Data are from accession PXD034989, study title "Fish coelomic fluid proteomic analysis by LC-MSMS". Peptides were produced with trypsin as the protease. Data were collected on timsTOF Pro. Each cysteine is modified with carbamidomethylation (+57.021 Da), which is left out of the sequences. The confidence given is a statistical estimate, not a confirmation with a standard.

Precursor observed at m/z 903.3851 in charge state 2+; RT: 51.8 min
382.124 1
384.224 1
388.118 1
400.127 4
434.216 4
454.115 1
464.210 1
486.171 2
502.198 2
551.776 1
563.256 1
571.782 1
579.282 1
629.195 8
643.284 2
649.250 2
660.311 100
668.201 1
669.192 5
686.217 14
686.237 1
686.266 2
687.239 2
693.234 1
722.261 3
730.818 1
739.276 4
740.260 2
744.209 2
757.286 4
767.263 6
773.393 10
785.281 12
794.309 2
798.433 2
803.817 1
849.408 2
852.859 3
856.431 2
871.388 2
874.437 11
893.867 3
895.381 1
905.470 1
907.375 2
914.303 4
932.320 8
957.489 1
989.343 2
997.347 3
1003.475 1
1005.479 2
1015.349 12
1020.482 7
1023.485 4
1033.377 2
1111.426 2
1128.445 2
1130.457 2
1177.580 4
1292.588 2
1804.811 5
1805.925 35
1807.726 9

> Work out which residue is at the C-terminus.
Residue: arginine (R).

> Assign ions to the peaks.
434.22 -> y3 +CVR; 563.26 -> y4 +E; 660.31 -> y5 +P; 773.39 -> y6 +L; 874.44 -> y7 +T; 1292.59 -> y11; 400.13 -> b3 +[Gln->pyro-Glu]-QQC; 629.20 -> b5 +ND; 686.22 -> b6 +G; 785.28 -> b7 +V; 932.32 -> b8 +M[Oxidation]; 1033.38 -> b9 +T; 643.28 -> y5-17; 856.43 -> y7-18; 1003.48 -> y8-18; 551.78 -> y9-18^2; 668.20 -> b6-18; 669.19 -> b6-17; 914.30 -> b8-18; 1015.35 -> b9-18; 1128.45 -> b10-18; 757.29 -> a7

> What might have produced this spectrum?
[Gln->pyro-Glu]-QQCNDGVM[Oxidation]TLPECVR (prob. 99%)

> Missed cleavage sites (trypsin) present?
It has none.

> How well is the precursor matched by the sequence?
Theory gives m/z 903.3844; the error is then +0.8 ppm.